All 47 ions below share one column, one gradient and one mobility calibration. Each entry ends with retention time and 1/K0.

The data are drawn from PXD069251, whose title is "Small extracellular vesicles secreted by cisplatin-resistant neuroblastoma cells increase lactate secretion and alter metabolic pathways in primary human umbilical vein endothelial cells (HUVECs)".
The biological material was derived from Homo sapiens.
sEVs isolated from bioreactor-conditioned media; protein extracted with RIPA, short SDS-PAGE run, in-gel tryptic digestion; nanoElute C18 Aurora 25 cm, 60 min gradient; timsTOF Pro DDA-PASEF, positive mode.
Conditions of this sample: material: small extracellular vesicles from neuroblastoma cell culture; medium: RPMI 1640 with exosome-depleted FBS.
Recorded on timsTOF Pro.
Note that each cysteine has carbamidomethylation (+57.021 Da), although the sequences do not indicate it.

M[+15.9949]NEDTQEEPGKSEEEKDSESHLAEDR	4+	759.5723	11.5	0.940
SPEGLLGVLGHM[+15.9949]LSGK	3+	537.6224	43.5	0.790
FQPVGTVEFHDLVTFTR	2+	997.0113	44.3	1.219
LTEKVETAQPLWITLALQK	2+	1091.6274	46.4	1.251
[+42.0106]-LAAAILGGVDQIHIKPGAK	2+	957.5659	41.4	1.265
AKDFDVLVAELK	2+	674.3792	36.8	0.993
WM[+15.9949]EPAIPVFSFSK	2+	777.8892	48.5	1.026
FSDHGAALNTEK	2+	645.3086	11.3	0.944
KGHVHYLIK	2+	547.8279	9.0	0.889
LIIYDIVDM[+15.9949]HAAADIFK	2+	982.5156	49.3	1.219
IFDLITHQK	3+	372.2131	26.9	0.704
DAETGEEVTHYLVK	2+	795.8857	27.4	1.082
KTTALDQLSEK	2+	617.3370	14.5	0.944
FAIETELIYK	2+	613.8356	39.3	0.931
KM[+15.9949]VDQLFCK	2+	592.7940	16.9	0.898
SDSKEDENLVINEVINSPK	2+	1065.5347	34.9	1.213
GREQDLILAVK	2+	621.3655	24.8	0.928
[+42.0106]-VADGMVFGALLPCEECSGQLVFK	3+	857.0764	54.9	1.035
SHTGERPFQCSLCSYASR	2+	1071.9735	19.6	1.160
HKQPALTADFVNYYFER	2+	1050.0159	37.2	1.184
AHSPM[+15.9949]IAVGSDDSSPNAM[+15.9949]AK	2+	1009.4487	14.5	1.142
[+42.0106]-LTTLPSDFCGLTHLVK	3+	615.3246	49.4	0.930
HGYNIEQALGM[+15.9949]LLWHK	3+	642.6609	48.3	0.902
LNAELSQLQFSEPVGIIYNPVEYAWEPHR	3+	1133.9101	55.3	1.082
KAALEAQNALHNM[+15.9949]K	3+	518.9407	10.1	0.832
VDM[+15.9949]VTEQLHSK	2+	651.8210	12.2	0.965
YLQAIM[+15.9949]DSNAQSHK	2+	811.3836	13.9	1.101
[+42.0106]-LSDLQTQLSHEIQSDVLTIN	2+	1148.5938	55.0	1.263
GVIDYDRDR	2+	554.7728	13.3	0.883
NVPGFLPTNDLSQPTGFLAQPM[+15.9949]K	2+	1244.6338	47.3	1.288
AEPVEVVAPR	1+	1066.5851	20.6	1.143
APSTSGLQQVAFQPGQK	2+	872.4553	26.8	1.087
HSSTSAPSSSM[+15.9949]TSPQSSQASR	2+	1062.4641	9.1	1.142
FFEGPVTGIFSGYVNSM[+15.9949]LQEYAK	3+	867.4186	55.2	0.987
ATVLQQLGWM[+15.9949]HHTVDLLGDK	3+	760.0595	38.8	0.958
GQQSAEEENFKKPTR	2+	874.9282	9.6	1.108
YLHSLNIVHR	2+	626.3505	17.4	0.967
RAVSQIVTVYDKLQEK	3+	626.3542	27.4	0.885
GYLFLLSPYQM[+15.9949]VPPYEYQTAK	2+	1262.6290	51.6	1.306
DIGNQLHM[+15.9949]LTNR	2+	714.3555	26.0	0.969
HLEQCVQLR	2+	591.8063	14.2	0.908
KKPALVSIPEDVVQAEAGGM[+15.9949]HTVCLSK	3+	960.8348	33.9	1.144
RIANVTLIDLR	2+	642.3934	31.7	0.982
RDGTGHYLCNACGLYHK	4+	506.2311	15.7	0.824
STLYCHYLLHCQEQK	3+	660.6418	20.0	0.878
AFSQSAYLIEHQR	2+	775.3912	22.3	1.095
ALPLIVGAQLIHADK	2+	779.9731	41.7	1.131